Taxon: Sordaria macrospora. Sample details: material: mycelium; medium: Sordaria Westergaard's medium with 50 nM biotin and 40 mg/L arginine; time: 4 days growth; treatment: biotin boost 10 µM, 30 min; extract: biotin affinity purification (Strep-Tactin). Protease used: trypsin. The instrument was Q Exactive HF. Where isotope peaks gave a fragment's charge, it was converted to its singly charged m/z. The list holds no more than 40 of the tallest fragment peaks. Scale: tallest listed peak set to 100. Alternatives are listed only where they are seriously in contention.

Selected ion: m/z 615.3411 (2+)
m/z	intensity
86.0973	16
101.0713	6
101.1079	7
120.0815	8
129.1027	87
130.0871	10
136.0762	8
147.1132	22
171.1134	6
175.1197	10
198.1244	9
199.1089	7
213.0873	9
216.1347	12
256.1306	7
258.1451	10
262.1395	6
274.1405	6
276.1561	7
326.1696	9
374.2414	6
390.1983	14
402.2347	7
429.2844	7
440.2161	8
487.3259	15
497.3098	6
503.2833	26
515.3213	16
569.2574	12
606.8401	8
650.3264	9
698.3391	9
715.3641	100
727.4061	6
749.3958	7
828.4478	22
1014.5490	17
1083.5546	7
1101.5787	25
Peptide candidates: {"KSSVIPDLNEK": 0.99}
Calculated mass: 1228.6663 Da
Error: +1.1 ppm
Matched intensity: 86%
Backbone bonds with an ion: 8 of 10
Observed mass: 1228.668 Da
Peak identities:
86.0973	16	imm. L/I
101.0713	6	unknown
101.1079	7	a1
120.0815	8	unknown
129.1027	87	y1-H2O
130.0871	10	y1-NH3
136.0762	8	unknown
147.1132	22	y1
171.1134	6	unknown
175.1197	10	unknown
198.1244	9	b2-H2O
199.1089	7	b2-NH3
213.0873	9	internal PD
216.1347	12	b2
256.1306	7	internal SSV-H2O
258.1451	10	y2-H2O
262.1395	6	unknown
274.1405	6	internal SSV
276.1561	7	y2
326.1696	9	internal IPD
374.2414	6	a4
390.1983	14	y3
402.2347	7	b4
429.2844	7	unknown
440.2161	8	internal PDLN
487.3259	15	a5
497.3098	6	b5-H2O
503.2833	26	y4
515.3213	16	b5
569.2574	12	internal PDLNE
606.8401	8	unknown
650.3264	9	unknown
698.3391	9	y6-NH3
715.3641	100	y6
727.4061	6	b7
749.3958	7	unknown
828.4478	22	y7
1014.5490	17	y9
1083.5546	7	unknown
1101.5787	25	y10